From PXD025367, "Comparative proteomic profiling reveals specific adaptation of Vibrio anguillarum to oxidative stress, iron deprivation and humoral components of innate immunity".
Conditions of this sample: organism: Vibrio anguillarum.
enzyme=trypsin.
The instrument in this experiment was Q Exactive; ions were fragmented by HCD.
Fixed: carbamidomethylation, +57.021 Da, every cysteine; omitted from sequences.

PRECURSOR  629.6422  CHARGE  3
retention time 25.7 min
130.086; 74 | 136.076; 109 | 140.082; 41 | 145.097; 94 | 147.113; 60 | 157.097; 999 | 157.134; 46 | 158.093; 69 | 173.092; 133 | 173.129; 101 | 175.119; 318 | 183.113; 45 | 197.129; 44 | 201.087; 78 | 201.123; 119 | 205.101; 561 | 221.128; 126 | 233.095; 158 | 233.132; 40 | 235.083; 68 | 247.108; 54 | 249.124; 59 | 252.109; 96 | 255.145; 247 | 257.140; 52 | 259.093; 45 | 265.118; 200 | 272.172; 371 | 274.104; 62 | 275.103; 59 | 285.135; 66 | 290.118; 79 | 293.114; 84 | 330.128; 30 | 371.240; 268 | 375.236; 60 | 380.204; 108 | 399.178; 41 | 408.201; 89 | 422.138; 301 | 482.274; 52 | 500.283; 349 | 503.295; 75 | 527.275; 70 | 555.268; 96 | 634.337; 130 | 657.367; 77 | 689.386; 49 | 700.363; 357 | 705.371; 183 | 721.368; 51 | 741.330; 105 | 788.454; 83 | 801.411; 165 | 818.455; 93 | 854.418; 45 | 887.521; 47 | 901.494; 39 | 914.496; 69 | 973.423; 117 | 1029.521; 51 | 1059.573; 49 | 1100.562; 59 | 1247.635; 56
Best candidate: TMGVNHFADLTAEEVPR - high, 99%
Molecular formula: C81H127N23O27S
Calculated mass: 1885.8992 Da
Intensity explained: 63%
Cleavages seen: 12 of 16
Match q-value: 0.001
Neutral mass: 1885.905 Da
Peptide ends: one end was not made by the enzyme
Residues whose order the peaks leave open: T1-M2, V4-H6, A12-E13
Fragment assignments:
* 145.097 = internal TA-CO
* 157.097 = internal GV
* 158.093 = y1-NH3
* 173.092 = internal TA
* 175.119 = y1
* 197.129 = internal VP
* 201.087 = internal AE
* 205.101 = a2
* 233.095 = b2
* 252.109 = internal NH
* 255.145 = y2-NH3
* 257.140 = internal HF-CO
* 259.093 = internal EE
* 272.172 = y2
* 285.135 = internal HF
* 290.118 = b3
* 330.128 = internal AEE
* 371.240 = y3
* 399.178 = internal NHF
* 408.201 = internal GVNH
* 482.274 = y4-H2O
* 500.283 = y4
* 700.363 = y6
* 801.411 = y7
* 914.496 = y8
* 973.423 = b9
* 1029.521 = y9
* 1100.562 = y10
* 1247.635 = y11